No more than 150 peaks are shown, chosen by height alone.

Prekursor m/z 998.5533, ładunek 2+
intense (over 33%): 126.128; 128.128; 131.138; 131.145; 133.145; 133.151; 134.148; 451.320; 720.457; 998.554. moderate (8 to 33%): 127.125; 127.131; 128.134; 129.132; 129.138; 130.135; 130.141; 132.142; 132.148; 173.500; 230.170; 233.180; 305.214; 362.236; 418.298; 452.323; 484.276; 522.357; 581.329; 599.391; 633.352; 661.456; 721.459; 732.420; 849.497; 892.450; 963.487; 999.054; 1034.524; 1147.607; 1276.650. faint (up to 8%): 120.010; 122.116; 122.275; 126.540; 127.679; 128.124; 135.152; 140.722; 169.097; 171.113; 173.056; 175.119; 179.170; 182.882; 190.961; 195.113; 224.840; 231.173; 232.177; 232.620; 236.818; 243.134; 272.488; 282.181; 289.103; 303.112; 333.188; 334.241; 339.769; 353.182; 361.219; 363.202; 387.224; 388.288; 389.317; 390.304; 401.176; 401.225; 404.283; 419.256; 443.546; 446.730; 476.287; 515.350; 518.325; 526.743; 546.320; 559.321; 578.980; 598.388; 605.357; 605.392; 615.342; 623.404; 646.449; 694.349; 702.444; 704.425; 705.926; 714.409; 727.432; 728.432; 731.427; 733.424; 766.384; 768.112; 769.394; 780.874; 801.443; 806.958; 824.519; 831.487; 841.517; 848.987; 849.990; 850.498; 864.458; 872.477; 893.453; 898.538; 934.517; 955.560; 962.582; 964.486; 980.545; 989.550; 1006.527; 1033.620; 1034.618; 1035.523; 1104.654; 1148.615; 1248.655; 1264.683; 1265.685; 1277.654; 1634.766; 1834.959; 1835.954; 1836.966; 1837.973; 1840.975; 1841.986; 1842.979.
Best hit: (tmtpro)-GPSSVC(cam)AALEPTAK(tmtpro)
Certainty: 0.99
Lower-ranked matches: nothing close
Intensity explained: 80% | Backbone bonds with an ion: 12 of 13 | Neutral mass: 1995.092 Da | Order not fixed by the main ion series: P2-S3
Fragment annotation:
reporter	126.128
reporter	127.125
reporter	127.131
reporter	128.124
reporter	128.128
reporter	128.134
reporter	129.132
reporter	129.138
reporter	130.135
reporter	130.141
reporter	131.138
reporter	131.145
reporter	132.142
reporter	132.148
reporter	133.145
reporter	133.151
reporter	134.148
reporter	135.152
LE internal	243.134
C(cam)AA internal	303.112
tag ion	305.214
a(1)	334.241
b(1)	362.236
y(1)	451.320
y(1) iso1	452.323
a(3)	518.325
y(2)	522.357
b(3)	546.320
a(4)	605.357
y(3)-H2O	605.392
b(4)-H2O	615.342
y(3)	623.404
b(4)	633.352
y(4)-H2O	702.444
a(5)	704.425
b(5)-H2O	714.409
y(4)	720.457
y(4) iso1	721.459
b(5)	732.420
b(5) iso1	733.424
y(5)-H2O	831.487
y(5)	849.497
y(5) iso1	850.498
a(6)	864.458
b(6)	892.450
b(6) iso1	893.453
y(6)	962.582
b(7)	963.487
b(7) iso1	964.486
p-H2O²⁺	989.550
p²⁺	998.554
p²⁺ iso1	999.054
a(8)	1006.527
y(7)	1033.620
b(8)	1034.524
y(7) iso1	1034.618
b(8) iso1	1035.523
y(8)	1104.654
b(9)	1147.607
b(9) iso1	1148.615
a(10)	1248.655
y(9)	1264.683
y(9) iso1	1265.685
b(10)	1276.650
b(10) iso1	1277.654

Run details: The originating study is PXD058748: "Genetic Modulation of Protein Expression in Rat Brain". The origin of the sample is Rattus norvegicus. Experimental condition: material: whole brain. The enzyme used for digestion was trypsin. Spectra were acquired by HCD fragmentation; the instrument was Orbitrap Fusion.